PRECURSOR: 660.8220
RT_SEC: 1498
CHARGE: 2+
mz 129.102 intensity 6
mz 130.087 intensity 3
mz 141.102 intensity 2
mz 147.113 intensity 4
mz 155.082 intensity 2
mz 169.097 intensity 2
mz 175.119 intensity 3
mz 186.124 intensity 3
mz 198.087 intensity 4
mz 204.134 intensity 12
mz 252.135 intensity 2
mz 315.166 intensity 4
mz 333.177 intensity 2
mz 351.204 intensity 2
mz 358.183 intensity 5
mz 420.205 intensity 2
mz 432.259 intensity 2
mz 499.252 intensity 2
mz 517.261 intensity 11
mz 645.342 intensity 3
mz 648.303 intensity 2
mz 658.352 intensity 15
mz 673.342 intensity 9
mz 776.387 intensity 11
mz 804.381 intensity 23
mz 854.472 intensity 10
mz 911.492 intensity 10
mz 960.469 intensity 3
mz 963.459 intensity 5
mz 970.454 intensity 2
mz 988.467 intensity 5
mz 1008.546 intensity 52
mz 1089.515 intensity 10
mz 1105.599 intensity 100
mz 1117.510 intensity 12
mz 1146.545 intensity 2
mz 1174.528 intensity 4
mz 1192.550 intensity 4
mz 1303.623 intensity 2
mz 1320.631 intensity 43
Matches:
1) SNRPAFMPSEGK (prob. 0.99)
Modifications: none
Theoretical neutral mass: 1319.6292 Da
Error: +0.2 ppm
Residues the ladder does not order: S1-R3, P4-F6
Peak annotations:
129.10  y1-H2O
130.09  y1-NH3
147.11  y1
186.12  y2-H2O
204.13  y2
315.17  y3-H2O
333.18  y3
358.18  b3
420.21  y4
499.25  y5-H2O
517.26  y5
645.34  a6
648.30  y6
673.34  b6
776.39  a7
804.38  b7
960.47  a9
963.46  y9
970.45  b9-H2O
988.47  b9
1089.52  a10
1117.51  b10
1174.53  b11
1320.63  prec

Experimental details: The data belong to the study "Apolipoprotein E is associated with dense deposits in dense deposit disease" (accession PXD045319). Sample from Homo sapiens. Experimental condition: material: laser-microdissected glomeruli (FFPE kidney biopsy). Enzyme used for proteolysis: trypsin.